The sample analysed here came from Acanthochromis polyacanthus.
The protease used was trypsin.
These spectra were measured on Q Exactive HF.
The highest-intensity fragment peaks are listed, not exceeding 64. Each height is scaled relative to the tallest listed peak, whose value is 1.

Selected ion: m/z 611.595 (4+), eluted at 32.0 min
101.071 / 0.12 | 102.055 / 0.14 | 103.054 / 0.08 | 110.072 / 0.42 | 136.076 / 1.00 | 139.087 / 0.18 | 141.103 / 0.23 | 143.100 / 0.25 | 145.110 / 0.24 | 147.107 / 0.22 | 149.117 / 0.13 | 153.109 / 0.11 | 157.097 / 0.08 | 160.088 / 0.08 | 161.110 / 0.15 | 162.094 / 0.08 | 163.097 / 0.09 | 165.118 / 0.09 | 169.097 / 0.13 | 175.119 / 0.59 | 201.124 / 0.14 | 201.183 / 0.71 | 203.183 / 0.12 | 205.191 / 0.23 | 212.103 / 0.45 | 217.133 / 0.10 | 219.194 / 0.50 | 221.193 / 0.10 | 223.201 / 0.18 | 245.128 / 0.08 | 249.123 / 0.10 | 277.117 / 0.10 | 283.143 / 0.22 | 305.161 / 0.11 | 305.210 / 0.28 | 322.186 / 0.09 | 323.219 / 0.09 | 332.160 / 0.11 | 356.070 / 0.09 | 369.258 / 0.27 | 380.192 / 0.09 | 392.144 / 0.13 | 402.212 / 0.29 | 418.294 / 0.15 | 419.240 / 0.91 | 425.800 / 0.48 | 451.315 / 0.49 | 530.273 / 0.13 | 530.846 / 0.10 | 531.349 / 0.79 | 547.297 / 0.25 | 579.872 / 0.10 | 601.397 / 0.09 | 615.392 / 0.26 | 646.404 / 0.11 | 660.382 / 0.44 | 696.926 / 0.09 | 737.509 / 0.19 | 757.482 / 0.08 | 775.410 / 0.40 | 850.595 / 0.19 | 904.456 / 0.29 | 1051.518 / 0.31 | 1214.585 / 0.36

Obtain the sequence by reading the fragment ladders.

The neutral mass calculated from the precursor m/z 611.595 and charge 4+ is 2442.351 Da.

y ladder as read from the C-terminus, with water plus a proton (19.018) as the base:
y1 175.119: +156.101 = R
y2 322.186: +147.067 = F
y3 419.240: +97.054 = P
y4 547.297: +128.057 = Q
y5 660.382: +113.085 = L/I
y6 775.410: +115.028 = D
y7 904.456: +129.046 = E
y8 1051.518: +147.062 = F
y9 1214.585: +163.067 = Y
Delta (MH+ - last y): 1228.77 = a stretch that the mass alone does not identify

b ladder, starting at 1.007 for a proton, read from the N-terminus:
b1 737.509: +736.502 = K(+304.21) with the terminal +304.21
b2 850.595: +113.086 = L/I

Across the two ladders, b 850.595 to the complement of y 1214.585: 379.19 = a stretch that the mass alone does not identify

Putting the steps together: (itraq8)-K(itraq8)L[gap 379.19]YFEDLQPFR. This is not a full sequence. L stands for leucine or isoleucine, which have the same mass.

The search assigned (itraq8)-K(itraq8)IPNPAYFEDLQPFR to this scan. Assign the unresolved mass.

379.19: PNPA, 379.186 by calculation
Total: 2442.352 Da calculated, 2442.351 Da from the precursor.

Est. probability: 0.99
Annotated peaks:
101.071,imm(Q)
102.055,imm(E)
136.076,imm(Y)
141.103,internal PA-CO
169.097,internal PA
175.119,y1
212.103,internal PN
217.133,internal PF-CO
245.128,internal PF
249.123,internal FE-CO
277.117,internal FE
305.161,y2-NH3
305.210,intact tag
322.186,y2
332.160,internal PAY
369.258,b1^2
380.192,internal PNPA
392.144,internal FED
402.212,y3-NH3
419.240,y3
425.800,b2^2
530.273,y4-NH3
531.349,b4^2
547.297,y4
579.872,b5^2
615.392,b6^2
660.382,y5
696.926,b7^2
737.509,b1
775.410,y6
850.595,b2
904.456,y7
1051.518,y8
1214.585,y9